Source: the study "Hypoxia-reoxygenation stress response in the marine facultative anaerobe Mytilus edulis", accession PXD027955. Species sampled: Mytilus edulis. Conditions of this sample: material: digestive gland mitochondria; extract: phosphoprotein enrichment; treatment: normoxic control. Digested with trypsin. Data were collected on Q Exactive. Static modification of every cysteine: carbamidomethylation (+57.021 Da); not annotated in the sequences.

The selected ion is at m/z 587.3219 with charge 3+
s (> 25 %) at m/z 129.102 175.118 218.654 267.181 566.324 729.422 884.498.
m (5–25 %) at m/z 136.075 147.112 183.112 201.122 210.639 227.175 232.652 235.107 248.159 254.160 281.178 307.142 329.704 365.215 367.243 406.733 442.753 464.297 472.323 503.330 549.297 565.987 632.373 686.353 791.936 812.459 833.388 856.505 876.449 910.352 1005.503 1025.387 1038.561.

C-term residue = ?
Arginine, symbol R.

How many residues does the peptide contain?
Peptide length = 15 residues.

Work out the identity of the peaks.
175.118 -> y1 +R, 503.330 -> y4 +SLK, 632.373 -> y5 +E, 729.422 -> y6 +P, 365.215 -> y6 2+, 1005.503 -> y8 +EM[Oxidation], 367.243 -> b3 +LPR, 464.297 -> b4 +P, 232.652 -> b4 2+, 281.178 -> b5 2+ +P, 329.704 -> b6 2+ +P, 884.498 -> b8 +PE, 442.753 -> b8 2+, 812.459 -> y7-CH4SO, 1038.561 -> y9-CH4SO, 856.505 -> a8, 565.987 -> precursor-CH4SO 3+, 183.112 -> internal-SL-H2O, 201.122 -> internal-SL, 254.160 -> internal-PR, 566.324 -> precursor-CH4SO 3+ 13C

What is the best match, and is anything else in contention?
LPRPPPPEM[Oxidation]PESLKR
Certainty: secure

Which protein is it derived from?
SLC25A3 (MEDL_67420, A0A8S3VLU2), residues 386 to 400.